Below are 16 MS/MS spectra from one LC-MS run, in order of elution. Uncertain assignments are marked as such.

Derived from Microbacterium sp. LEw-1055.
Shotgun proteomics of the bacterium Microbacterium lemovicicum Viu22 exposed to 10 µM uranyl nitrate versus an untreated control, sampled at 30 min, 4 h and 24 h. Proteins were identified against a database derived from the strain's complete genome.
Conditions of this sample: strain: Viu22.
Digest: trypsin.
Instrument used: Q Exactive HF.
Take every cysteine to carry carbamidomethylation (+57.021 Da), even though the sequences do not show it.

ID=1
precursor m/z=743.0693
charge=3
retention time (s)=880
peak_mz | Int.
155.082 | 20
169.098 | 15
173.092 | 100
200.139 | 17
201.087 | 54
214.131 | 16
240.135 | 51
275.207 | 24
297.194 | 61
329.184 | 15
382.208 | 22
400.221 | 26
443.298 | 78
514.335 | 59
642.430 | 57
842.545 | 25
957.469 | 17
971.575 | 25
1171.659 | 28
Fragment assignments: nothing assigned
Suggested sequence: not identified

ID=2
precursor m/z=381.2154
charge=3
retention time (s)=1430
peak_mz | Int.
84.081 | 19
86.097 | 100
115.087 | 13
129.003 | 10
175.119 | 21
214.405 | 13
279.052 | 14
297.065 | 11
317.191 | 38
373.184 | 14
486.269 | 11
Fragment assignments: y1 (175.119); y3 (317.191); b4 (486.269); int(TRD) (373.184); Imm-L/I (86.097)
Suggested sequence: ITRDPEIAAR - moderate

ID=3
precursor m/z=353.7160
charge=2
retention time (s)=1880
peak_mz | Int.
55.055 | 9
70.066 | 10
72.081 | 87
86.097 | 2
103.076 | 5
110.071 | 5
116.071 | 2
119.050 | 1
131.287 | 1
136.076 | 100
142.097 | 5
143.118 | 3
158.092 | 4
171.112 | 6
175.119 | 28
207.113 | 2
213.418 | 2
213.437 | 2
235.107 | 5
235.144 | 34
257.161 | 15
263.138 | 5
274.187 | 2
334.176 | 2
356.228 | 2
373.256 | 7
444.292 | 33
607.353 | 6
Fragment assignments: nothing assigned
Suggested sequence: no reliable match

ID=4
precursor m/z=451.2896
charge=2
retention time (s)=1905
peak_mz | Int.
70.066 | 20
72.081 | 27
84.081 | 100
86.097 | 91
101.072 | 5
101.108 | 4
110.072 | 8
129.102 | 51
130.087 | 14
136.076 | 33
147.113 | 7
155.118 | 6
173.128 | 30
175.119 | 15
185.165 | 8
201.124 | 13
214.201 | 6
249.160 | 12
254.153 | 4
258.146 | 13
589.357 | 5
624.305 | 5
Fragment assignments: y1 (147.113); y5 (589.357); y1-H2O (129.102); y1-NH3 (130.087); y2-H2O (258.146); a1 (101.108); Imm-K-NH3 (84.081); Imm-L/I (86.097)
Suggested sequence: KAISLIEK - moderate

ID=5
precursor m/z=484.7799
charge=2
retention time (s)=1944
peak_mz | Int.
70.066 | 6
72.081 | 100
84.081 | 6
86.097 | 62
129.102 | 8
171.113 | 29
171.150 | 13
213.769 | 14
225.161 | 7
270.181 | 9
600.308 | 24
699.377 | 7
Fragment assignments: y7 (600.308); y8 (699.377); b2 (171.113); b3 (270.181); y1-H2O (129.102); Imm-P (70.066); Imm-V (72.081); Imm-K-NH3 (84.081); Imm-L/I (86.097)
Suggested sequence: IGVVGPNGAGK - high
Formula: C42H73N13O13; Mass error: +0.2 ppm; Bond coverage: 3 of 10; Order not shown by the fragments: I1-G2, G5-K11

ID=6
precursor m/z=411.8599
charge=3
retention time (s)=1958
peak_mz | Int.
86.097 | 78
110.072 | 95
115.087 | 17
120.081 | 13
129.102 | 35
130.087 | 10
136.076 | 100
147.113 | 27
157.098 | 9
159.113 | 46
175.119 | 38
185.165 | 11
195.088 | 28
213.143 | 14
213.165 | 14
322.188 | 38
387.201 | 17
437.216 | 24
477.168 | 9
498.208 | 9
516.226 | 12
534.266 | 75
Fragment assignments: y2 (322.188); y3 (437.216); y4 (534.266); b5 (516.226); b5-H2O (498.208); int(GH) (195.088); Imm-H (110.072); Imm-F (120.081); Imm-Y (136.076)
Suggested sequence: YGHGTPSPDRF - high
Formula: C55H76N16O17; Mass error: +0.4 ppm; Bond coverage: 4 of 10; Order not shown by the fragments: Y1-T5, P6-S7, R10-F11

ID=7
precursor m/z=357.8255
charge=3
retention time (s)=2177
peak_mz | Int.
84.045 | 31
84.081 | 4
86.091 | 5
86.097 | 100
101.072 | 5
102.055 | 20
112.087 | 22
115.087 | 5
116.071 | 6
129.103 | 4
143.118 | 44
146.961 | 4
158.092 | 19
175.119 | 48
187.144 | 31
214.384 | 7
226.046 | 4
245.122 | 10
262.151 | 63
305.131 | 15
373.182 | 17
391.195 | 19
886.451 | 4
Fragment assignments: nothing assigned
Suggested sequence: no reliable match

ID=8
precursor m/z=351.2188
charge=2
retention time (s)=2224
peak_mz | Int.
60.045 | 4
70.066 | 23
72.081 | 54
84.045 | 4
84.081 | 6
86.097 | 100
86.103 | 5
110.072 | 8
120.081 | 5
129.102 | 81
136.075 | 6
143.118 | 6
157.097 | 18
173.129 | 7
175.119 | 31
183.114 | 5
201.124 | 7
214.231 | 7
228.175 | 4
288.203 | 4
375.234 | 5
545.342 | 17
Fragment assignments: y1 (175.119); y2 (288.203); y3 (375.234); y5 (545.342); b2 (157.097); a2 (129.102); int(SL-CO) (173.129); int(SL-H2O) (183.114); int(SL) (201.124); Imm-S (60.045); Imm-V (72.081); Imm-L/I (86.097)
Suggested sequence: GVAVSLR - moderate

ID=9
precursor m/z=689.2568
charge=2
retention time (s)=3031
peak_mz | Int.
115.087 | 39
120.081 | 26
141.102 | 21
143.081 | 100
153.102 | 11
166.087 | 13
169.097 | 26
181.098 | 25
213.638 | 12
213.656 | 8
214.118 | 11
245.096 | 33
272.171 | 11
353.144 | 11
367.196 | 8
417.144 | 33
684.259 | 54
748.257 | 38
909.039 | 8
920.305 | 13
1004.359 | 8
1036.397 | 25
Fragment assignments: nothing assigned
Suggested sequence: no peptide assigned

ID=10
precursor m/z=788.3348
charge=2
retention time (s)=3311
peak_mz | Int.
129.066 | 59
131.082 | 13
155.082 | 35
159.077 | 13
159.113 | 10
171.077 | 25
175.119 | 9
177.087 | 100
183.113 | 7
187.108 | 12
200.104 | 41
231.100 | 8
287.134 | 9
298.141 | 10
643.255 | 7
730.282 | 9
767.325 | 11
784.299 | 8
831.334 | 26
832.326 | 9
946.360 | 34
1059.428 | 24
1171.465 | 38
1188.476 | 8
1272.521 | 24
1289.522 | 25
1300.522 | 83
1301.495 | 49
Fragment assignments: nothing assigned
Suggested sequence: not identified

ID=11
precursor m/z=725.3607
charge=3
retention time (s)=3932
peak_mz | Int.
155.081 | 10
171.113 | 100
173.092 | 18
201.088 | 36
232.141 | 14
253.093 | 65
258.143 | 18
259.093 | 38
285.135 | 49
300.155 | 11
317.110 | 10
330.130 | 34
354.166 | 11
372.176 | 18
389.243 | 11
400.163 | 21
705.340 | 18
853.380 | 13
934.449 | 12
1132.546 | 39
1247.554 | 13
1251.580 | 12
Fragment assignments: nothing assigned
Suggested sequence: unknown

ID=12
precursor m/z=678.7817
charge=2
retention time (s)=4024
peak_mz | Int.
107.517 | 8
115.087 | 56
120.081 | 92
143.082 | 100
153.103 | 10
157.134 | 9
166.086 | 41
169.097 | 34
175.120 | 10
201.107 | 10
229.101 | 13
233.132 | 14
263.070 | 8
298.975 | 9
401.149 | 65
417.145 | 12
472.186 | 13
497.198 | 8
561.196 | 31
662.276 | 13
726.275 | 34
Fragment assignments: nothing assigned
Suggested sequence: unassigned

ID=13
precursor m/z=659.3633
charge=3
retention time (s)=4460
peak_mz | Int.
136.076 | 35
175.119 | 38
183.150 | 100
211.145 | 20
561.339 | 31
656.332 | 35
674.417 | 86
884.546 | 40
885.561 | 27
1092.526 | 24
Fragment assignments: y1 (175.119); y5 (561.339); y6 (674.417); y8 (884.546); b10 (1092.526); int(PI-CO) (183.150); int(PI) (211.145)
Suggested sequence: RPPEPVEGETPIITLATR - low

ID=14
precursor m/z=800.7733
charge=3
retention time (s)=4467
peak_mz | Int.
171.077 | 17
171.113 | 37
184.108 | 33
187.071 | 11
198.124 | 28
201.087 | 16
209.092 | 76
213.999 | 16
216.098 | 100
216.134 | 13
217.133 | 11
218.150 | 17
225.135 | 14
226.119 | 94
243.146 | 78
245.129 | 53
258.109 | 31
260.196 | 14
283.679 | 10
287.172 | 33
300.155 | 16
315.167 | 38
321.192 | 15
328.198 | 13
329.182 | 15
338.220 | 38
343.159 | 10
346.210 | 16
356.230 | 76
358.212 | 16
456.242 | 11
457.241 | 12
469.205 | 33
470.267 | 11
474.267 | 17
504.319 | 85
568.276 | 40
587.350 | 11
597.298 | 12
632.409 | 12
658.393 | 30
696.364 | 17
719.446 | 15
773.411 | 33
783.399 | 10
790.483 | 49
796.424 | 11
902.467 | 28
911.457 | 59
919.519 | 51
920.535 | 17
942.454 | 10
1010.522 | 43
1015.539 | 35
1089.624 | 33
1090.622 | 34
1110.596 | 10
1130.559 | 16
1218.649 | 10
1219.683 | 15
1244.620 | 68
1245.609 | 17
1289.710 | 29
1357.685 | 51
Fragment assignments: nothing assigned
Suggested sequence: no confident match
Some peaks fit a peptide that may have been co-isolated: SGAVKPNEQVVAEGLEASKPFIK (3+), giving b3 (216.098); y2 (260.196); b4 (315.167); y4 (504.319); y5 (632.409); y6 (719.446); b8 (783.399); y7 (790.483); b9 (911.457); y8 (919.519); b10 (1010.522); y10 (1089.624); y12 (1289.710)

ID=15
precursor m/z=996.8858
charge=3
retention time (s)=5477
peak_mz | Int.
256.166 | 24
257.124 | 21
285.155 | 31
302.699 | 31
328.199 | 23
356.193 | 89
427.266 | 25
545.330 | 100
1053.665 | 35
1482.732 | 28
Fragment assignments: y5 (545.330); y10 (1053.665); b4 (356.193); a4 (328.199); int(AQG) (257.124); int(QGV) (285.155)
Suggested sequence: VAQGVPVTVLYVGHGDDEVPIGKLPSTIK - low

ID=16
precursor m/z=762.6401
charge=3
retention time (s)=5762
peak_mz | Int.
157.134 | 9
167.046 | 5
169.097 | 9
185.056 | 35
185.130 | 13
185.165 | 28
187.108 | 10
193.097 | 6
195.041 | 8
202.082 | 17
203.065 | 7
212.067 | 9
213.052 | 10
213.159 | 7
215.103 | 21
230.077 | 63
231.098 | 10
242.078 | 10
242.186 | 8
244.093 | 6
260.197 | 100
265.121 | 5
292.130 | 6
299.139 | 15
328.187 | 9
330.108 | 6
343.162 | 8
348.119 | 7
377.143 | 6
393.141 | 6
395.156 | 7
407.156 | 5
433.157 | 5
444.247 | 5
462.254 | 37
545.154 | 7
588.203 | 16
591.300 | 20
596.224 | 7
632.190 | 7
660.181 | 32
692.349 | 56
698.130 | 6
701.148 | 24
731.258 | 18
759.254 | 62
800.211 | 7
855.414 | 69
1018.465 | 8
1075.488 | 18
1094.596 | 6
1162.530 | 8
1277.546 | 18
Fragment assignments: nothing assigned
Suggested sequence: no reliable match